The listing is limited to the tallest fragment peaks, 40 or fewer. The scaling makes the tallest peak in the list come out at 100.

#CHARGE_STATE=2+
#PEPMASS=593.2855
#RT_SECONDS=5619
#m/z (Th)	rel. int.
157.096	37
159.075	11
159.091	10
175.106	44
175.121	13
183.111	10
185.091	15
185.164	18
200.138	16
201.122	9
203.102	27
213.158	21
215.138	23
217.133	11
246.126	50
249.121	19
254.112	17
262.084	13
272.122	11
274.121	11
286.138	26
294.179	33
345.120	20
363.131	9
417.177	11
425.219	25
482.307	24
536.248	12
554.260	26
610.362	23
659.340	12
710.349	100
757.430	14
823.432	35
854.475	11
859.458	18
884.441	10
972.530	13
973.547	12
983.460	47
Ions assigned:
* 294.179 = y2
* 425.219 = y3
* 554.260 = y4
* 710.349 = y6
* 823.432 = y7
* 983.460 = y8
* 203.102 = b2
* 363.131 = b3
* 536.248 = y4-H2O
* 185.091 = b2-H2O
* 345.120 = b3-H2O
* 175.106 = a2
* 157.096 = int(GV)
* 246.126 = int(C[+57.0215]I-CO)
* 262.084 = int(TC[+57.0215])
* 274.121 = int(C[+57.0215]I)
* 286.138 = int(GVE)
* 417.177 = int(GVEM)
Call: TTC[+57.0215]IGVEMFK
Estimated probability: 99%
Also possible: none
PTMs: carbamidomethylation on C3; Elemental formula: C51H84N12O16S2; Mass error: -0.4 ppm; Bond coverage: 6 of 9; Measured neutral mass: 1184.556 Da

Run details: Digestion: trypsin. The instrument in this experiment was Q Exactive.